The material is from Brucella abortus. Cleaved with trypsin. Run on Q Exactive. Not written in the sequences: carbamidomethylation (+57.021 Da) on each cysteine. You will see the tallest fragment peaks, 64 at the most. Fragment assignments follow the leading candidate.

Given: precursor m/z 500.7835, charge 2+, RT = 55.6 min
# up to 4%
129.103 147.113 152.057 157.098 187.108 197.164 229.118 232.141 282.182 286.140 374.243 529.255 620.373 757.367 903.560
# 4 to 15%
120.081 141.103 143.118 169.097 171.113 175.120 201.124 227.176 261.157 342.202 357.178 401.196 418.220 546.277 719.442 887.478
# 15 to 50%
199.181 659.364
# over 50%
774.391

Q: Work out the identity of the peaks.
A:
y1 +R: 175.120
y2 +G: 232.141
y3 +W: 418.220
y4 +Q: 546.277
y5 +L: 659.364
y6 +D: 774.391
y7 +I: 887.478
b2 +LI: 227.176
b3 +D: 342.202
y3-NH3: 401.196
y4-NH3: 529.255
y6-NH3: 757.367
a2: 199.181
internal-ID-CO: 201.124
internal-ID: 229.118
internal-DLQ: 357.178

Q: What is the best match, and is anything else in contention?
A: {"LIDLQWGR": "confident, 99%"}

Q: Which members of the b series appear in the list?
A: b2 and b3.

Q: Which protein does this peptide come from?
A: Cytosol aminopeptidase family protein (BruAb1_2154, Q57A85), residues 208 to 215.

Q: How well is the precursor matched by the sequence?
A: The expected m/z is 500.7824, making the error +2.3 ppm.